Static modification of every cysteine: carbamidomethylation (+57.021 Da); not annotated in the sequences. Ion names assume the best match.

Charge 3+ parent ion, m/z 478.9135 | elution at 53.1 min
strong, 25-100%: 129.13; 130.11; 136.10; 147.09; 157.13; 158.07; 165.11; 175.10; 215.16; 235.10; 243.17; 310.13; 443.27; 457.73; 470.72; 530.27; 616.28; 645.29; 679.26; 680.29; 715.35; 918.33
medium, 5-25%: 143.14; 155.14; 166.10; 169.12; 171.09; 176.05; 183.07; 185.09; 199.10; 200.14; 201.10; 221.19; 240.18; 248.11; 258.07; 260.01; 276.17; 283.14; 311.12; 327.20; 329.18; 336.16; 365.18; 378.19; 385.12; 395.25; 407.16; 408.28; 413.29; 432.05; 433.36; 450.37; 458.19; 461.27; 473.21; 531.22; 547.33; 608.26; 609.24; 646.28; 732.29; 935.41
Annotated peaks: 147.09 (y1) | 310.13 (y2) | 530.27 (y4) | 645.29 (y5) | 732.29 (y6) | 165.11 (b3^2) | 221.19 (b4^2) | 240.18 (b2-NH3) | 129.13 (y1-H2O or b2^2) | 136.10 (imm Y)
Assignment: KKAIDFSDGYYK 0.99
PTMs: none; Elemental formula: C67H99N15O20; Theoretical neutral mass: 1433.7191 Da; Error: -0.3 ppm; Share of listed intensity explained: 28%; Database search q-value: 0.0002; Protein: Glutamine-binding periplasmic protein (glnH, P0AEQ5); Observed mass: 1433.719 Da; Order not shown by the fragments: K1-A3, D5-F6, G9-Y10

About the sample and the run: Organism: Escherichia coli. Conditions of this sample: material: cells. Enzyme: trypsin. What were the spectra measured on? Orbitrap Fusion Lumos. Low-resolution MS/MS; allow 0.5 m/z on fragment masses.